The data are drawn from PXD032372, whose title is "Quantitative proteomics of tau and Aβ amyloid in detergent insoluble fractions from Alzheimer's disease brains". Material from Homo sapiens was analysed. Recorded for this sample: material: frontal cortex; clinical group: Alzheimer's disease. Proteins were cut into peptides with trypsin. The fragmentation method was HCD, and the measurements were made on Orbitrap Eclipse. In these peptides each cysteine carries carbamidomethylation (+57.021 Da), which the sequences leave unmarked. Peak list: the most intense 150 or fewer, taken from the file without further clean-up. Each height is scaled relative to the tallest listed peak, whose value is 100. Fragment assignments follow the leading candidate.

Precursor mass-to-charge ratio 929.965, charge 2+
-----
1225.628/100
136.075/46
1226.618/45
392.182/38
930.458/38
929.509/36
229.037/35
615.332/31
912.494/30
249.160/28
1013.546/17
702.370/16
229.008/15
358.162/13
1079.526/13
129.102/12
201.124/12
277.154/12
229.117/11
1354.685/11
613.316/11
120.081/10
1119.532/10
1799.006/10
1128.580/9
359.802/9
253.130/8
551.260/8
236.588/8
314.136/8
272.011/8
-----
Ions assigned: 615.332 is y_5, 702.370 is y_6, 912.494 is y_8, 1013.546 is y_9, 1128.580 is y_10, 1225.628 is y_11, 613.316 is y_11(2+), 1354.685 is y_12, 277.154 is b_2, 392.182 is b_3, 129.102 is y_1-H2O, 249.160 is a_2, 201.124 is internal LS, 229.117 is internal ID, 314.136 is internal PDT, 358.162 is internal DLE, 136.075 is Y immonium
Sequence: YIDLEPDTPLSPEELK
Confidence in the match: almost certain, 99%
Calculated monoisotopic mass: 1857.9248 Da | Share of listed intensity explained: 62% | Backbone bonds with an ion: 9 of 15 | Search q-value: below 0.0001 | Protein's organism: Homo sapiens | Neutral mass: 1857.915 Da | Order not fixed by the main ion series: Y1-I2, P9-L10, P12-K16